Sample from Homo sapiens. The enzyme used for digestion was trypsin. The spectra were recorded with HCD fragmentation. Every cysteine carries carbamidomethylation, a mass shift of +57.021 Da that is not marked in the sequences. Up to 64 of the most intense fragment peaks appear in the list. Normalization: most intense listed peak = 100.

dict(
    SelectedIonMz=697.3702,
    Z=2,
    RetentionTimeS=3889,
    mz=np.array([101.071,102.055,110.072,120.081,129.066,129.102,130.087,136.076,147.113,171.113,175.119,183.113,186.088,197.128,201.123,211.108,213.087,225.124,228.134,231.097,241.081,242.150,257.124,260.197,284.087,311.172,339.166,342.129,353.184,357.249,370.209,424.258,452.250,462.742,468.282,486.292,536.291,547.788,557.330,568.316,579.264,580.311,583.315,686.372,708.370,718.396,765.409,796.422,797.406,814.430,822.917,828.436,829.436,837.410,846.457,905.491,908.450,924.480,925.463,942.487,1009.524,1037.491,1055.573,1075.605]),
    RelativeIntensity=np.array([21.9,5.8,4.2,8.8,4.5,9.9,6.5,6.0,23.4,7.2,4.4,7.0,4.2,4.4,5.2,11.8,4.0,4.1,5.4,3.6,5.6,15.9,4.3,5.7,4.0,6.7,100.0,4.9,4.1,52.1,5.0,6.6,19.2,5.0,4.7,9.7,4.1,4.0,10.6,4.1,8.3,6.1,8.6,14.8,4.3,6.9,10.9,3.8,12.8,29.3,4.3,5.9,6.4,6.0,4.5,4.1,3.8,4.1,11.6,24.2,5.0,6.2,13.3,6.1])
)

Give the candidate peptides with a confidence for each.
[-17.0265]-QVQLQQEAEPLK 99%

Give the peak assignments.
147.113 -> y1; 260.197 -> y2; 357.249 -> y3; 486.292 -> y4; 557.330 -> y5; 686.372 -> y6; 814.430 -> y7; 942.487 -> y8; 1055.573 -> y9; 211.108 -> b2; 339.166 -> b3; 452.250 -> b4; 580.311 -> b5; 708.370 -> b6; 837.410 -> b7; 908.450 -> b8; 1037.491 -> b9; 129.102 -> y1-H2O; 130.087 -> y1-NH3; 468.282 -> y4-H2O; 796.422 -> y7-H2O; 797.406 -> y7-NH3; 924.480 -> y8-H2O; 925.463 -> y8-NH3; 462.742 -> y8-H2O^2; 583.315 -> y10-H2O^2; 183.113 -> a2; 311.172 -> a3; 424.258 -> a4; 228.134 -> int(VQ); 242.150 -> int(QL); 257.124 -> int(QQ); 370.209 -> int(QLQ); 101.071 -> Q immonium; 102.055 -> E immonium

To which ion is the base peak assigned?
Ion b3 is the peak at m/z 339.166: the first 3 residues (QVQ), charge 1+.

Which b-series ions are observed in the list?
b2, b3, b4, b5, b6, b7, b8 and b9.

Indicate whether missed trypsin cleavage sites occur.
None present.